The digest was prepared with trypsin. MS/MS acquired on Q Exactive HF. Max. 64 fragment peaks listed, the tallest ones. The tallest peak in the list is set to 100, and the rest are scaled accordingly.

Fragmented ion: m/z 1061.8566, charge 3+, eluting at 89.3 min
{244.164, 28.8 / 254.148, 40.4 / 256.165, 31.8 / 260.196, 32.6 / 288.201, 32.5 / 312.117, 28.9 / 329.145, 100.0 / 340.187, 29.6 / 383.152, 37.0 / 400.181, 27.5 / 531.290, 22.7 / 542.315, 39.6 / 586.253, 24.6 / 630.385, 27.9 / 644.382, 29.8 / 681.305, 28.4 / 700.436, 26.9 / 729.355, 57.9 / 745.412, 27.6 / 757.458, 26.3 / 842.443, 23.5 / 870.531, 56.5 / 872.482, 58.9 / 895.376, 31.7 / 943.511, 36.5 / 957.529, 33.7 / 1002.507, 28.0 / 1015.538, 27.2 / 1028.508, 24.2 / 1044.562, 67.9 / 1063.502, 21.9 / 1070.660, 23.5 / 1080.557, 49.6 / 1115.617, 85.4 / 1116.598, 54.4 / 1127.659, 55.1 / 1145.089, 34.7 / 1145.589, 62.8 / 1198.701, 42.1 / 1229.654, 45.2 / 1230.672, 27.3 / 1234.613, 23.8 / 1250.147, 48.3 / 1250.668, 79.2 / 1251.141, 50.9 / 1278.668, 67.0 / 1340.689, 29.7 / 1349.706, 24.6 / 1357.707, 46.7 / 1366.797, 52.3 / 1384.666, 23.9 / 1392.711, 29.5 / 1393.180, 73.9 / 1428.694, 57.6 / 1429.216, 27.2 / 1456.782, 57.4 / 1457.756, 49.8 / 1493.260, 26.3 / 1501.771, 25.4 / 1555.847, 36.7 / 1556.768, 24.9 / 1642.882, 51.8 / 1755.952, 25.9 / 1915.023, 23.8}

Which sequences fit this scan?
AQEAC[+125.0477]GPLEMDSALSVVQNLEKDLQEIK (near certain)

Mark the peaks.
329.145 [b3] | 1115.617 [y9] | 1278.668 [y23(2+)] | 1145.589 [y20(2+) M+1] | 1456.782 [y12] | 1642.882 [y14] | 1080.557 [y19(2+)] | 1250.147 [y22(2+)] | 1357.707 [y11] | 1229.654 [y10] | 383.152 [b4-NH3] | 1555.847 [y13] | 1145.089 [y20(2+)] | 957.529 [y17(2+)] | 260.196 [y2] | 1340.689 [y11-NH3] | 340.187 [PLE internal] | 1392.711 [y24(2+)] | 312.117 [b3-NH3] | 630.385 [y5] | 745.412 [y6] | 400.181 [b4] | 1755.952 [y15] | 1556.768 [y27(2+)] | 586.253 [PLEMD internal]